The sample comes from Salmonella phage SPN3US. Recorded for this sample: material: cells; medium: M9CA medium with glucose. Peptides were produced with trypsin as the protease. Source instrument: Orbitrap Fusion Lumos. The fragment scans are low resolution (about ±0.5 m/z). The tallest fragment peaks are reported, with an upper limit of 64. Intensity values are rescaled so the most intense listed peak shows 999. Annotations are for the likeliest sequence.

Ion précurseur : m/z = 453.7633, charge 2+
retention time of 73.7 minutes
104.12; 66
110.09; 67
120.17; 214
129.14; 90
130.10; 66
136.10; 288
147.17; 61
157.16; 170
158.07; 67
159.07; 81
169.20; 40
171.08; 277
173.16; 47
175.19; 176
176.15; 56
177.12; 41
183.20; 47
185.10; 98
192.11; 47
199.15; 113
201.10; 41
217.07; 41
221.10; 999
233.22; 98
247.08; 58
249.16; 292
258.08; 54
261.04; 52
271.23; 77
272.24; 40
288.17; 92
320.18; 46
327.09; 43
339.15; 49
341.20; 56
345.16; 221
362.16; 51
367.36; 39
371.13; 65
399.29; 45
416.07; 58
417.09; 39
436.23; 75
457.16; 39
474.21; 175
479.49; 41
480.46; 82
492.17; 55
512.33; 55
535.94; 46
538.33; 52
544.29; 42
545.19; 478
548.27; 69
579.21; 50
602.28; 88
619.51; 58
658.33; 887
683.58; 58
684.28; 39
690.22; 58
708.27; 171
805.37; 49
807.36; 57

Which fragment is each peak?
120.17 immonium F
157.16 y1-H2O
159.07 immonium W
175.19 y1
221.10 a2
249.16 b2
271.23 y2-NH3
288.17 y2
362.16 b3
457.16 y3-NH3
474.21 y3
545.19 y4
658.33 y5
805.37 y6

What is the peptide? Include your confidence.
1. TFLAWIR 99%

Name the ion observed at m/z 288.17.
The ion at m/z 288.17 is y2, corresponding to the last 2 residues (IR), charge 1+.